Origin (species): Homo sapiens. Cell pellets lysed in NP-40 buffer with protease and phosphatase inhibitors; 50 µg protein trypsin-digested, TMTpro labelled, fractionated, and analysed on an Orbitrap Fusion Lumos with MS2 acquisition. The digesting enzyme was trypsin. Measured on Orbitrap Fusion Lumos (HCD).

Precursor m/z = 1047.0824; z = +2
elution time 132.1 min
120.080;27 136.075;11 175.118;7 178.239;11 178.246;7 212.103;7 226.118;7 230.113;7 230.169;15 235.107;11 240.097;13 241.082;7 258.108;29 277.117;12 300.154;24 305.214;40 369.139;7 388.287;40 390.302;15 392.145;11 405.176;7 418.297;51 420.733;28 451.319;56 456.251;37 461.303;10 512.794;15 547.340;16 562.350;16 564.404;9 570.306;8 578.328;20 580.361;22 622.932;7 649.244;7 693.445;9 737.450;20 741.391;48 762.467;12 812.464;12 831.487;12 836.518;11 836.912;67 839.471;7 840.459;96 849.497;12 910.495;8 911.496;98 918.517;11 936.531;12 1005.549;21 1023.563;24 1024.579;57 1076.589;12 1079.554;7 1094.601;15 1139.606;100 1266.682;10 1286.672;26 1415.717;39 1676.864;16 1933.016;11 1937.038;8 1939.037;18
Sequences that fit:
  [TMTpro]-IEIQNIFEEAQSLVR, 0.60
Peak identities:
120.080;27(immonium F) 136.075;11(n/a) 175.118;7(y(1)) 178.239;11(n/a) 178.246;7(n/a) 212.103;7(n/a) 226.118;7(n/a) 230.113;7(n/a) 230.169;15(n/a) 235.107;11(n/a) 240.097;13(n/a) 241.082;7(n/a) 258.108;29(n/a) 277.117;12(n/a) 300.154;24(n/a) 305.214;40(cleaved tag) 369.139;7(n/a) 388.287;40(n/a) 390.302;15(a(1)) 392.145;11(n/a) 405.176;7(n/a) 418.297;51(b(1)) 420.733;28(n/a) 451.319;56(n/a) 456.251;37(n/a) 461.303;10(n/a) 512.794;15(n/a) 547.340;16(b(2)) 562.350;16(n/a) 564.404;9(n/a) 570.306;8(n/a) 578.328;20(n/a) 580.361;22(n/a) 622.932;7(n/a) 649.244;7(n/a) 693.445;9(n/a) 737.450;20(n/a) 741.391;48(n/a) 762.467;12(n/a) 812.464;12(n/a) 831.487;12(n/a) 836.518;11(n/a) 836.912;67(n/a) 839.471;7(n/a) 840.459;96(n/a) 849.497;12(n/a) 910.495;8(n/a) 911.496;98(n/a) 918.517;11(n/a) 936.531;12(n/a) 1005.549;21(n/a) 1023.563;24(n/a) 1024.579;57(n/a) 1076.589;12(n/a) 1079.554;7(n/a) 1094.601;15(n/a) 1139.606;100(n/a) 1266.682;10(n/a) 1286.672;26(n/a) 1415.717;39(y(12)-H2O) 1676.864;16(n/a) 1933.016;11(n/a) 1937.038;8(n/a) 1939.037;18(n/a)